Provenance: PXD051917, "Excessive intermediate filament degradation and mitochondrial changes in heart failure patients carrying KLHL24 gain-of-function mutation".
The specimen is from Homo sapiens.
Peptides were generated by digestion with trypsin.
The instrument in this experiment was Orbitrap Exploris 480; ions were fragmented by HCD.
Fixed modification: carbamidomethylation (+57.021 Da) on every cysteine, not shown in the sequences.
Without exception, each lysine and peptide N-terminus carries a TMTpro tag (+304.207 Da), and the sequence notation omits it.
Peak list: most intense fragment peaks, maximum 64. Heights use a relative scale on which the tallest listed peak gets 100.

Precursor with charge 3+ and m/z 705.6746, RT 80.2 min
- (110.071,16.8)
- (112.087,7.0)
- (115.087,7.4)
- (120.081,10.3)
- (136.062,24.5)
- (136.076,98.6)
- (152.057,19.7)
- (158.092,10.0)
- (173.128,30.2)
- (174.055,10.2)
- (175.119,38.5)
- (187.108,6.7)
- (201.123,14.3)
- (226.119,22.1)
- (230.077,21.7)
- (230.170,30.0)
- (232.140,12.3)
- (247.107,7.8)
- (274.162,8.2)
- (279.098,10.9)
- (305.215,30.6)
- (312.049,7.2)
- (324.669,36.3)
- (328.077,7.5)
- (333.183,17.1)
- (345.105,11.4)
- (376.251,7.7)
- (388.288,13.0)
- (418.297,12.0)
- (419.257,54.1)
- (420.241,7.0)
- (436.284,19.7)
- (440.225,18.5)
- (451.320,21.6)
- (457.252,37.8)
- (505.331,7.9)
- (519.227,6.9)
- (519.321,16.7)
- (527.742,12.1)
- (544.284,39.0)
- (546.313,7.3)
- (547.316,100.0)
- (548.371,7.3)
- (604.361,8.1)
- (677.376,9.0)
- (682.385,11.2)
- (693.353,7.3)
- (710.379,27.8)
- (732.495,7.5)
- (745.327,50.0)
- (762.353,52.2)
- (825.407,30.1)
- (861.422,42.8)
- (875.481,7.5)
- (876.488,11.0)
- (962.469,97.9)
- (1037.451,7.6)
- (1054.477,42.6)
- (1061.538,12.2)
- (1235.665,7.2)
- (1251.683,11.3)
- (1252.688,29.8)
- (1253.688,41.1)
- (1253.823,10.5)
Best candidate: NQYDNDVTVW(diox)SPQGR
Probability: 0.90
Chemical formula: C84[13C]7H136N24[15N]2O32
Theoretical neutral mass: 2113.9990 Da
Intensity explained: 67%
From protein: Proteasome subunit alpha type-1 (PSMA1, P25786)
Protein positions: 4-18
Fragment annotation: b(2) = 547.316; imm. Y = 136.076; y(8) = 962.469; b(1) = 419.257; y(6) = 762.353; y(6)-NH3 = 745.327; y(7) = 861.422; b(6) = 1054.477; y(5) = 544.284; y(1) = 175.119; y(4) = 457.252; tag ion = 305.215; internal VT-CO = 173.128; b(4) = 825.407; b(3) = 710.379; internal PQ = 226.119; internal DN = 230.077; y(4)-NH3 = 440.225; a(2) = 519.321; internal VT = 201.123; y(2) = 232.140; y(9) = 1061.538; internal DND = 345.105; a(3) = 682.385; internal YD = 279.098; y(1)-NH3 = 158.092; b(6)-NH3 = 1037.451; b(3)-NH3 = 693.353; imm. R-NH3 = 112.087